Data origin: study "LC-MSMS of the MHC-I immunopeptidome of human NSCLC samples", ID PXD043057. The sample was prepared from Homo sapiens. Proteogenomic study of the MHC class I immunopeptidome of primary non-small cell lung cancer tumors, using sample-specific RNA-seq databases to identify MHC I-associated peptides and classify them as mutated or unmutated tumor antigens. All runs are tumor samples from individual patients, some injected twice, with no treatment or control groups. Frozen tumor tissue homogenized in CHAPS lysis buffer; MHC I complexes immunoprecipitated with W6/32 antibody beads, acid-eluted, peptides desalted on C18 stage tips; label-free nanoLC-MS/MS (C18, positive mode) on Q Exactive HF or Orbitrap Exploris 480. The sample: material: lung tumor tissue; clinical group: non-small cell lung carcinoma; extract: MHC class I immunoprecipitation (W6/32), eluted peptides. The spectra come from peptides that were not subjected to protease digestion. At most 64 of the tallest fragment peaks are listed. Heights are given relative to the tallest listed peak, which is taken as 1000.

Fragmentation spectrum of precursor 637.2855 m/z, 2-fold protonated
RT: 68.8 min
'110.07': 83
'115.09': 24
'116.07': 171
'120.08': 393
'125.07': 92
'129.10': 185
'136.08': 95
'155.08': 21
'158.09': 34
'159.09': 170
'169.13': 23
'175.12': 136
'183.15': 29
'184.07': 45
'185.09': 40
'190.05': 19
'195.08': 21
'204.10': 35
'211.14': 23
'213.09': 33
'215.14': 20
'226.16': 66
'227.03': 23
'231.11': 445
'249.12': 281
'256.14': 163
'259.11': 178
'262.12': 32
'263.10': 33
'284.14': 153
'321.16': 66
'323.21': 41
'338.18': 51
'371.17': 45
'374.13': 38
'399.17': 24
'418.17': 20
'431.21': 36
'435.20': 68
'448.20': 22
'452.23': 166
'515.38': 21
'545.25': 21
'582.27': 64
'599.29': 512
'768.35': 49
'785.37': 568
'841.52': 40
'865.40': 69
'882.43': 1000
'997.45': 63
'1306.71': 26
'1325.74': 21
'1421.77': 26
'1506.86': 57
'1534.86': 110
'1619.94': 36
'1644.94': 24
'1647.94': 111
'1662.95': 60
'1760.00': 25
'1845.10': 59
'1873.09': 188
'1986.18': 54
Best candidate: EFDPWFNYR - 0.99
Modifications: none; Monoisotopic mass: 1272.5564 Da; Error: +0.1 ppm; Explained intensity: 67%; Cleavages seen: 7 of 8; From protein: Dolichyl-diphosphooligosaccharide--protein glycosyltransferase subunit STT3B (STT3B, Q8TCJ2); Residues: 101-109; Taxon: Homo sapiens; Order not fixed by the main ion series: E1-F2
Fragment ions: y6+ 882.43; y5+ 785.37; y4+ 599.29; imm. F 120.08; a2+ 249.12; b2-H2O+ 259.11; imm. W 159.09; y3+ 452.23; int(PW-CO) 256.14; int(PW) 284.14; y1+ 175.12; imm. Y 136.08; y6-NH3+ 865.40; y3-NH3+ 435.20; y2-NH3+ 321.16; y4-NH3+ 582.27; y7+ 997.45; y2+ 338.18; y5-NH3+ 768.35; int(DP-CO) 185.09; b3-H2O+ 374.13; int(PWF) 431.21; y1-NH3+ 158.09; int(FD) 263.10; int(DP) 213.09; int(FN) 262.12; int(DPW) 399.17; int(WFN) 448.20; int(PWFN) 545.25